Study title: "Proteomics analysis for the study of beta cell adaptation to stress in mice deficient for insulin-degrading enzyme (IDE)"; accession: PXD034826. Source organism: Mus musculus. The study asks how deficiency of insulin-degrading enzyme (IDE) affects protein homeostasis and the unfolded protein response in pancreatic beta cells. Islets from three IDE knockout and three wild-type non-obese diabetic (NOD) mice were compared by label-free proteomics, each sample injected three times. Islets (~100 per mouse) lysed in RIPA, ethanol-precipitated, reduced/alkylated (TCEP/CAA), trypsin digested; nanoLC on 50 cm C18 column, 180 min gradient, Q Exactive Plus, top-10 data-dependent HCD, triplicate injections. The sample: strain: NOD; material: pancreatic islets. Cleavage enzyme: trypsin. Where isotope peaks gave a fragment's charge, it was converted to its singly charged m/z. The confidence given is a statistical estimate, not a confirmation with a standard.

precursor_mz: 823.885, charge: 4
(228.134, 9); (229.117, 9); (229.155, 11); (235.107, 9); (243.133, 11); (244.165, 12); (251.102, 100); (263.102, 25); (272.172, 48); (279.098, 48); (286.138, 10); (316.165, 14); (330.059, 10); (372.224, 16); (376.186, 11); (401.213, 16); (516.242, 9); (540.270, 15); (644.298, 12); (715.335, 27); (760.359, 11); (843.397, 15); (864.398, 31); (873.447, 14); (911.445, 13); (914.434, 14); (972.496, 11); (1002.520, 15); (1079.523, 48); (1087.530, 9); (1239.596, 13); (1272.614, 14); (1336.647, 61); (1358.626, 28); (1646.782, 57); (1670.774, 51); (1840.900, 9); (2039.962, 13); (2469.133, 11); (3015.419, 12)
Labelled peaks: 272.17 -> y2+, 401.21 -> y3+, 516.24 -> y4+, 644.30 -> y5+, 715.34 -> y6+, 843.40 -> y7+, 914.43 -> y8+, 1358.63 -> y12+, 1670.77 -> y15+, 864.40 -> y16++, 1840.90 -> y17+, 2039.96 -> y19+, 2469.13 -> y22+, 279.10 -> b2+, 251.10 -> a2+, 235.11 -> int. YA, 243.13 -> int. IE, 263.10 -> int. DF, 286.14 -> int. LGD, 376.19 -> int. DFI
Proposed sequence: DYLGDFIEHYAQLGPSQPPDLAQAQDEPR, carrying a sodium ion in place of a proton (+21.982 Da) at an undetermined site
Assignment confidence: probable, 90%
Protein's organism: Mus musculus
Neutral mass: 3291.511 Da